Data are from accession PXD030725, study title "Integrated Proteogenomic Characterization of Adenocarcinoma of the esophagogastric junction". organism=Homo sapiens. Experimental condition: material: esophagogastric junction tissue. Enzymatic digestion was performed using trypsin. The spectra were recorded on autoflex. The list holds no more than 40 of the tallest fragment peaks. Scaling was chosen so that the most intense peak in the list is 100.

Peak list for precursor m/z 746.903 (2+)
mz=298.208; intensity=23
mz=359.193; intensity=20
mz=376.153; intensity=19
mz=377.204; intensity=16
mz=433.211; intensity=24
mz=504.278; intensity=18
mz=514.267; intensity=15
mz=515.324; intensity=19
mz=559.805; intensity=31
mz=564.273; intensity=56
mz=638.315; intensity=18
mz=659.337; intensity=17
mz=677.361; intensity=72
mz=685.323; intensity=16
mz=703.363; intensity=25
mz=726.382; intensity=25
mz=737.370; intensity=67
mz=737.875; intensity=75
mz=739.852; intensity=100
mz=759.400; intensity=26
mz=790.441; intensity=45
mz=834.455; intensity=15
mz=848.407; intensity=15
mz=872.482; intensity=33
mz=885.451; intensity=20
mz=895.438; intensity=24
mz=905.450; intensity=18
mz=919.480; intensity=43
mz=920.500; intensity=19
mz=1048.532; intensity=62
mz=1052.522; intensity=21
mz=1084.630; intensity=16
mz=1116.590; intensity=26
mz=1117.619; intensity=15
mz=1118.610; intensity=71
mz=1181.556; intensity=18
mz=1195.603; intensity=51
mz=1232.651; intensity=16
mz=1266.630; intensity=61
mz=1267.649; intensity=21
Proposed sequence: IIAFEEIIEPYR
Est. probability: 99%
PTMs: none
Theoretical neutral mass: 1491.7973 Da
Explained intensity: 35%
Bonds covered: 7 of 11
From protein: Solute carrier family 12 member 2 (SLC12A2, P55011)
Residues: 1101-1112
Observed mass: 1491.791 Da
What each peak is: 298.21 is b3; 564.27 is y4; 659.34 is y5-H2O; 677.36 is y5; 703.36 is b6; 790.44 is y6; 919.48 is y7; 1048.53 is y8; 1195.60 is y9; 1266.63 is y10